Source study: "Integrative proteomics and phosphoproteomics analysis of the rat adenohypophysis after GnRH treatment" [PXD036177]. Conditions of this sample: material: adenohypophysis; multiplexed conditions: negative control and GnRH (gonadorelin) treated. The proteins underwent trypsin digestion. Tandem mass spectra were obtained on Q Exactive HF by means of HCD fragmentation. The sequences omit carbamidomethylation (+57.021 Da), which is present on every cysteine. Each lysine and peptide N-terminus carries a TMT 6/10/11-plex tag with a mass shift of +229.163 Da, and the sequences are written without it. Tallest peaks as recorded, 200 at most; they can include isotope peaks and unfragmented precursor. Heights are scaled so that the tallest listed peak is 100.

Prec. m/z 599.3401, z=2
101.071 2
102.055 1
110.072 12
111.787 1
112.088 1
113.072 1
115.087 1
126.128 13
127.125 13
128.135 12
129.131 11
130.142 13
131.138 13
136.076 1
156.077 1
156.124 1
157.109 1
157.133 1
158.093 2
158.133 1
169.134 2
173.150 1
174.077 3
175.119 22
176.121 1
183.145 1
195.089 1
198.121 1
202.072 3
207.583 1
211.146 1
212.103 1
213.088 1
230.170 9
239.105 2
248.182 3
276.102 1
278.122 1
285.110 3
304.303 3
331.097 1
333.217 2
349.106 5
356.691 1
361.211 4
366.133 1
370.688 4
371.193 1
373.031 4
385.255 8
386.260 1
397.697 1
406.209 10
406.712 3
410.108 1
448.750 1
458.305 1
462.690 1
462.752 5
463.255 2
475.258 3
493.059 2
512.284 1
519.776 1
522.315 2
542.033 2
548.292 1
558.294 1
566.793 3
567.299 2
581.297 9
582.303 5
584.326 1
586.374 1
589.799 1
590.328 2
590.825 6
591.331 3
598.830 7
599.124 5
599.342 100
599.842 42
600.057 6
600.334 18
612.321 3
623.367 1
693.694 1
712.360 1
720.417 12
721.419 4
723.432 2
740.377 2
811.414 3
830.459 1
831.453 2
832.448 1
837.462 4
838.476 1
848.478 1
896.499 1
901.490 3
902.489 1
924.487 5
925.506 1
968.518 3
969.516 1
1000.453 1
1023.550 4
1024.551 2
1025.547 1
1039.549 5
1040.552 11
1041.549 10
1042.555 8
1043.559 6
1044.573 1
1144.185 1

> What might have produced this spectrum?
MNHQALVR
How sure: 99%

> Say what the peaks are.
101.071 immonium Q, 110.072 immonium H, 112.088 immonium R-NH3, 126.128 reporter, 127.125 reporter, 128.135 reporter, 129.131 reporter, 130.142 reporter, 131.138 reporter, 157.109 y1-H2O, 158.093 y1-NH3, 175.119 y1, 176.121 y1 isotope, 230.170 intact tag, 333.217 a1, 361.211 b1, 370.688 b4²⁺, 371.193 b4²⁺ isotope, 397.697 b5-NH3²⁺, 406.209 b5²⁺, 406.712 b5²⁺ isotope, 458.305 y4, 462.752 b6²⁺, 463.255 b6²⁺ isotope, 475.258 b2, 512.284 b7²⁺, 584.326 a3, 586.374 y5, 590.328 precursor-H2O²⁺, 590.825 precursor-NH3²⁺, 591.331 precursor-NH3²⁺ isotope, 599.342 precursor²⁺, 599.842 precursor²⁺ isotope, 612.321 b3, 723.432 y6, 740.377 b4, 811.414 b5, 837.462 y7, 896.499 a6, 924.487 b6, 1023.550 b7, 1024.551 b7 isotope, 1025.547 b7 2nd isotope

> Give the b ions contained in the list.
b1, b2, b3, b4, b5, b6 and b7.

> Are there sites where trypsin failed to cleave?
None were missed.

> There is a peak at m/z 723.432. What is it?
m/z 723.432 represents y6, namely the last 6 residues (HQALVR), charge 1+.